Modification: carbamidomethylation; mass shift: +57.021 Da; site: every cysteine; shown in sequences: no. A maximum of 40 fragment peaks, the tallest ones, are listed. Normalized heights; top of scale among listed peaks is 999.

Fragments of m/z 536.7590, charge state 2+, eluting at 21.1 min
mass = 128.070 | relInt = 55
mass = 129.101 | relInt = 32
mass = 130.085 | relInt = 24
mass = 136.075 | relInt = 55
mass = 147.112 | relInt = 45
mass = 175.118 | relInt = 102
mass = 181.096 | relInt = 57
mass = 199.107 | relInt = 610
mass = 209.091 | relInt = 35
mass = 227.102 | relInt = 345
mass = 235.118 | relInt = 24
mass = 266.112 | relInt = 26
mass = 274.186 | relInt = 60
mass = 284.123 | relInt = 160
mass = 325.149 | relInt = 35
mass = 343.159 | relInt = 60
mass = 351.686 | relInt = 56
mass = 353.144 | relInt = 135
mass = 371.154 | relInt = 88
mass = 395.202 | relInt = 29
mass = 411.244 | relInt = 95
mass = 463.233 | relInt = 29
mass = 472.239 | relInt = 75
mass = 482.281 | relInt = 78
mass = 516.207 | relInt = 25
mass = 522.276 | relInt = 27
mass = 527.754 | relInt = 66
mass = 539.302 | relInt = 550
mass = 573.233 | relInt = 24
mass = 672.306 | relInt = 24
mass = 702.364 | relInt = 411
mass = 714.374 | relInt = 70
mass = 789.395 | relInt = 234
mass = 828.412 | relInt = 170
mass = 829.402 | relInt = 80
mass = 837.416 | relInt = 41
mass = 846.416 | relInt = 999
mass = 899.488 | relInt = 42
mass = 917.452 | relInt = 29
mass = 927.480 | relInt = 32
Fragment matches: 175.12 y1 | 274.19 y2 | 411.24 y3 | 482.28 y4 | 539.30 y5 | 702.36 y6 | 351.69 y6^2 | 789.40 y7 | 395.20 y7^2 | 846.42 y8 | 917.45 y9 | 227.10 b2 | 284.12 b3 | 371.15 b4 | 522.28 y5-NH3 | 828.41 y8-H2O | 209.09 b2-H2O | 266.11 b3-H2O | 353.14 b4-H2O | 516.21 b5-H2O | 573.23 b6-H2O | 128.07 a1 | 199.11 a2 | 343.16 a4 | 527.75 prec-H2O^2 | 136.08 imm(Y)
Potential peptides:
1. [Delta:H(2)C(2)]-EAGSYGAHVR, probability 0.80
Observed mass: 1071.503 Da

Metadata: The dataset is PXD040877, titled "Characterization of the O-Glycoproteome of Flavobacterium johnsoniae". The sample was obtained from Flavobacterium johnsoniae UW101. Sample conditions: strain: UW101; material: soluble fraction; extract: SDS-PAGE gel bands, trypsin digest. Protease: trypsin. Instrument for these spectra: Orbitrap Fusion Lumos.